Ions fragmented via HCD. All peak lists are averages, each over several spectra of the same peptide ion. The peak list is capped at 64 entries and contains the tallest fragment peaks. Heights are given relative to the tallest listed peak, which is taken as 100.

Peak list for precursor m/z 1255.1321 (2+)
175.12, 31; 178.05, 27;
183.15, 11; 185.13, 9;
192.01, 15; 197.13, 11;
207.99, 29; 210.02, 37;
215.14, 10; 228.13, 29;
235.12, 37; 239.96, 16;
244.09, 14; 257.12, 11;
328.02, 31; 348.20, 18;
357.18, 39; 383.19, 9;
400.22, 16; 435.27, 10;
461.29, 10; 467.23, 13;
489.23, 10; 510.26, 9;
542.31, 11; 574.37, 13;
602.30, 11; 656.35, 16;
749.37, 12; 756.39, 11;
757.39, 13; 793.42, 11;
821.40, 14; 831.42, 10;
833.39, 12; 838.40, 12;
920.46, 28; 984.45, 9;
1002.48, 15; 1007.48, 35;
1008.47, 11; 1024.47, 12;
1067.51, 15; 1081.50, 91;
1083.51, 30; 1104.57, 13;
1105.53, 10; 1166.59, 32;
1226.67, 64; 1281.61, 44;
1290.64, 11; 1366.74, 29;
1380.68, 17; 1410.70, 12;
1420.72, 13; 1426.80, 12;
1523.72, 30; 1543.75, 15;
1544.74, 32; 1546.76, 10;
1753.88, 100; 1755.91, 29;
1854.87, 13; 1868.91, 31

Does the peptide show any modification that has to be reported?
No, none to report.

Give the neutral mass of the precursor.
2508.250 Da [(m/z − 1.00728) × 2].

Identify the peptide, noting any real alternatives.
ATVQQLDPIYVDVTQSSNDFLR
Confidence: high
Runners-up: n/a

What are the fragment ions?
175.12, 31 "y1"; 178.05, 27 "none";
183.15, 11 "none"; 185.13, 9 "none";
192.01, 15 "none"; 197.13, 11 "none";
207.99, 29 "none"; 210.02, 37 "none";
215.14, 10 "none"; 228.13, 29 "none";
235.12, 37 "none"; 239.96, 16 "none";
244.09, 14 "none"; 257.12, 11 "none";
328.02, 31 "none"; 348.20, 18 "none";
357.18, 39 "internal QLD"; 383.19, 9 "b4-17";
400.22, 16 "b4"; 435.27, 10 "y3";
461.29, 10 "none"; 467.23, 13 "none";
489.23, 10 "internal DPIY"; 510.26, 9 "b5-18";
542.31, 11 "none"; 574.37, 13 "none";
602.30, 11 "none"; 656.35, 16 "none";
749.37, 12 "none"; 756.39, 11 "b7";
757.39, 13 "none"; 793.42, 11 "none";
821.40, 14 "none"; 831.42, 10 "none";
833.39, 12 "none"; 838.40, 12 "y7";
920.46, 28 "none"; 984.45, 9 "none";
1002.48, 15 "none"; 1007.48, 35 "none";
1008.47, 11 "none"; 1024.47, 12 "none";
1067.51, 15 "y9"; 1081.50, 91 "none";
1083.51, 30 "none"; 1104.57, 13 "none";
1105.53, 10 "none"; 1166.59, 32 "y10";
1226.67, 64 "none"; 1281.61, 44 "y11";
1290.64, 11 "none"; 1366.74, 29 "none";
1380.68, 17 "y12"; 1410.70, 12 "none";
1420.72, 13 "none"; 1426.80, 12 "none";
1523.72, 30 "none"; 1543.75, 15 "none";
1544.74, 32 "none"; 1546.76, 10 "none";
1753.88, 100 "y15"; 1755.91, 29 "none";
1854.87, 13 "none"; 1868.91, 31 "y16"